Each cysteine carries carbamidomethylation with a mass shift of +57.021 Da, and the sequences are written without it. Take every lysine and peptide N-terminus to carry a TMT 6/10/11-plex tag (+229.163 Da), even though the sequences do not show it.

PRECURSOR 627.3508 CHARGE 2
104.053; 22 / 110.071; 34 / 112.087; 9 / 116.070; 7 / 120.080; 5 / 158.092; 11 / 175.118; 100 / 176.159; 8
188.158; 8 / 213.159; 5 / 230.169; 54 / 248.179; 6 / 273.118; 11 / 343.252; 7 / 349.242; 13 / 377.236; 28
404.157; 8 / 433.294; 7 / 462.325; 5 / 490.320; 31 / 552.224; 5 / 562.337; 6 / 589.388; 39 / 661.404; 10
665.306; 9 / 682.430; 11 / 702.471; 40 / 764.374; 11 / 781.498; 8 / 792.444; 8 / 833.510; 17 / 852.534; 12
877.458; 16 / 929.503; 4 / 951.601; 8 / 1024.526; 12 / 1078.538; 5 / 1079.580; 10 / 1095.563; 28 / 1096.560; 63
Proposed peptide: FLVLMMDR (99%)
Modified residues: only the fixed ones | Formula: C54[13C]4H97N12[15N]O13S2 | Calculated monoisotopic mass: 1252.6875 Da | Precursor mass error: -0.3 ppm | Backbone bonds with an ion: 6 of 7 | Neutral mass: 1252.687 Da
Peak labels: 175.12 (y1); 230.17 (whole tag); 702.47 (b4); 589.39 (b3); 490.32 (b2); 377.24 (b1); 104.05 (immonium M); 833.51 (b5); 877.46 (y7); 349.24 (a1); 158.09 (y1-NH3); 273.12 (y2-NH3); 764.37 (y6); 1079.58 (b7); 112.09 (immonium R-NH3); 665.31 (y5); 404.16 (y3-NH3); 462.33 (a2); 213.16 (int. LV); 552.22 (y4); 120.08 (immonium F)

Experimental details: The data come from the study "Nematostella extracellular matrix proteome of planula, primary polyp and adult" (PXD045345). Material from Nematostella vectensis was analysed. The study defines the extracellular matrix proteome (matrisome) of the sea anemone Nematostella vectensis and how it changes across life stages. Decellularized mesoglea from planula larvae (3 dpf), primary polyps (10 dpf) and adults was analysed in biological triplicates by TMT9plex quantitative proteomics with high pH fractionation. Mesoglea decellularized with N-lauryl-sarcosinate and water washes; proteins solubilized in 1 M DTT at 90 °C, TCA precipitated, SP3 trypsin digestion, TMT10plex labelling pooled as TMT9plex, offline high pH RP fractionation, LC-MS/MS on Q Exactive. Digest: trypsin. Run on Q Exactive.